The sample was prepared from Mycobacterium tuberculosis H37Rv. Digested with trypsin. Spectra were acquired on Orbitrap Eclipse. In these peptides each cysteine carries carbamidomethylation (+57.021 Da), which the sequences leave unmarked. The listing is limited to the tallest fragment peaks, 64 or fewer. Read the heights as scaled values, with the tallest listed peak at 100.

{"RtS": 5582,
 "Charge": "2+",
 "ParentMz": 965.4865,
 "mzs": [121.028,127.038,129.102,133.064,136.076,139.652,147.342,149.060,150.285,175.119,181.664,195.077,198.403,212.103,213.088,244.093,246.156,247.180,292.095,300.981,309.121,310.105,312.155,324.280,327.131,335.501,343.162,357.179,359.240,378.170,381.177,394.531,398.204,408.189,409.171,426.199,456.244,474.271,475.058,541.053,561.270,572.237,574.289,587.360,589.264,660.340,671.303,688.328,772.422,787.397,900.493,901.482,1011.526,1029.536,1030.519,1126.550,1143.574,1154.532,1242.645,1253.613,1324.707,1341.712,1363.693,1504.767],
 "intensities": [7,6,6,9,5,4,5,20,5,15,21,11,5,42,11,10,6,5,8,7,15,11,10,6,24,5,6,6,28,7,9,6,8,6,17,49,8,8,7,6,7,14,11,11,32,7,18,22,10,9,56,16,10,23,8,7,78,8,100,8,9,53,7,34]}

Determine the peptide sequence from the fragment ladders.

The neutral mass is 1928.958 Da for the 2+ precursor at m/z 965.4865.

y series, read from the C-terminus, starting from water plus a proton (19.018):
y1 175.119: +156.101 = R
y2 246.156: +71.037 = A
y3 359.240: +113.084 = L/I
y4 474.271: +115.031 = D
y5 587.360: +113.089 = L/I
y7 772.422: +185.062 = perhaps A + N, or G + Q (order unknown)
y(n) 900.493: +128.071 = perhaps Q, or A + G (order unknown)
y(n) 1029.536: +129.043 = E
y(n) 1143.574: +114.038 = N
y(n) 1242.645: +99.071 = V
y(n) 1341.712: +99.067 = V
y(n) 1504.767: +163.055 = Y
Taking the last y ion from MH+ leaves 425.20 = an open gap

b series, N-terminal end first, starting from the mass of a proton (1.007):
b2 212.103: +211.096 = perhaps N + P (order unknown)
b3 327.131: +115.028 = D
b4 426.199: +99.068 = V
b5 589.264: +163.065 = Y
b6 688.328: +99.064 = V
b7 787.397: +99.069 = V

That gives {211.096}DVYVVNE{128.071}{185.062}LDLAR; these steps do not settle the rest. Read L as L or I.

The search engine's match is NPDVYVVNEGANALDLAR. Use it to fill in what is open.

- NP: calculated 211.096, observed 211.096
- GA: calculated 128.059, observed 128.071
- NA: calculated 185.080, observed 185.062
Peptide mass: 1928.959 Da (calculated).

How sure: high, 99%
Matched peaks: 1242.65 y12, 1143.57 y11, 900.49 y9, 1341.71 y13, 426.20 b4, 212.10 b2, 1504.77 y14, 589.26 b5, 359.24 y3, 327.13 b3, 1029.54 y10, 688.33 b6, 671.30 b6-NH3, 409.17 b4-NH3, 175.12 y1, 309.12 b3-H2O, 572.24 b5-NH3, 213.09 internal PD, 195.08 b2-NH3, 310.11 b3-NH3, 574.29 internal PDVYV, 587.36 y5, 244.09 internal NE, 772.42 y7, 312.16 internal PDV, 1011.53 y10-H2O, 787.40 b7, 1324.71 y13-NH3, 474.27 y4, 398.20 a4, 1126.55 y11-NH3, 561.27 a5, 660.34 a6, 408.19 b4-H2O, 343.16 internal VNE, 246.16 y2, 136.08 Y immonium